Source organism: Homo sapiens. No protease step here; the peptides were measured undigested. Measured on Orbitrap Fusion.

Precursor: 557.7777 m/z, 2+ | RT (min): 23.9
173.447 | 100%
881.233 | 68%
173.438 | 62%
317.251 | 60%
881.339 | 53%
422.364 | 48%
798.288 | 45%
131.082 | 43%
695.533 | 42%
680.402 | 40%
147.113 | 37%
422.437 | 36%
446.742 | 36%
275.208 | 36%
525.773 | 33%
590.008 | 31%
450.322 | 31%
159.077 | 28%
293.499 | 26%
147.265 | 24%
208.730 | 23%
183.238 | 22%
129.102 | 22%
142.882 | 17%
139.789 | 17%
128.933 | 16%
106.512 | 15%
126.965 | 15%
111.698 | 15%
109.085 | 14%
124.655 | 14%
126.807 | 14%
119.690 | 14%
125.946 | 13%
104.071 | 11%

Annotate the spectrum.
129.102 is y1-H2O | 131.082 is a2 | 147.113 is y1 | 159.077 is b2 | 275.208 is y2 | 525.773 is parent-CH4SO++ | 680.402 is y5

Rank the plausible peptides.
  SAM[Oxidation]EYLEKK 99%

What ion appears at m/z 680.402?
m/z 680.402 is assigned as y5, that is, the last 5 residues (YLEKK), charge 1+.

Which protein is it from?
Tyrosine-protein kinase ABL1 (ABL1, P00519), residues 349 to 357 (shared; other genes: 1).